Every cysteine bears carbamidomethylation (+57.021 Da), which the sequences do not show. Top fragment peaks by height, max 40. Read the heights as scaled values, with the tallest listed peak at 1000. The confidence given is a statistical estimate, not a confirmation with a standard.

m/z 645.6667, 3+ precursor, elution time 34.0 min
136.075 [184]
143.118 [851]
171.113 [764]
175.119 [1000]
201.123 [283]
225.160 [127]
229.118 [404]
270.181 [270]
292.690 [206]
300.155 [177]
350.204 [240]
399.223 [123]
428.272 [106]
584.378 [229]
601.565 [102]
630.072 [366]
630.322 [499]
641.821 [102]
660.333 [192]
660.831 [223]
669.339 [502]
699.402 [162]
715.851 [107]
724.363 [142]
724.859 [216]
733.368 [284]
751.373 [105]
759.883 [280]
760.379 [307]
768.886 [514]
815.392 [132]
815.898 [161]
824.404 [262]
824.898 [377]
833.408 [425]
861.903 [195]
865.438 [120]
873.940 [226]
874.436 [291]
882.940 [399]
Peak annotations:
- 175.119: y1 +R
- 428.272: y3 +PR
- 584.378: y4 +R
- 292.690: y4++
- 699.402: y5 +D
- 350.204: y5++
- 669.339: y11++
- 733.368: y12++ +Q
- 768.886: y13++ +A
- 833.408: y14++ +E
- 882.940: y15++ +V
- 171.113: b2 +AV
- 270.181: b3 +V
- 399.223: b4 +E
- 660.333: y11-H2O++
- 660.831: y11-NH3++
- 724.363: y12-H2O++
- 724.859: y12-NH3++
- 759.883: y13-H2O++
- 760.379: y13-NH3++
- 824.404: y14-H2O++
- 824.898: y14-NH3++
- 873.940: y15-H2O++
- 874.436: y15-NH3++
- 143.118: a2
- 201.123: VE-CO internal
- 229.118: VE internal
- 300.155: VEA internal
Likeliest peptide: AVVEAQGFTAFDDRPRR
How sure: confident
Chemical formula: C84H131N27O26
Mass error: +1.2 ppm
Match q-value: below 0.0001
Source protein: TfxG-like immunity protein against TfxA-like peptides (FRAAL3947, Q0RIS6)
Location: 153-169

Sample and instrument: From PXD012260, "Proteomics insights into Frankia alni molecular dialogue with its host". The sample was prepared from Frankia alni ACN14a. The sample: strain: ACN14a. Protein cleavage by trypsin. MS/MS acquired on Q Exactive.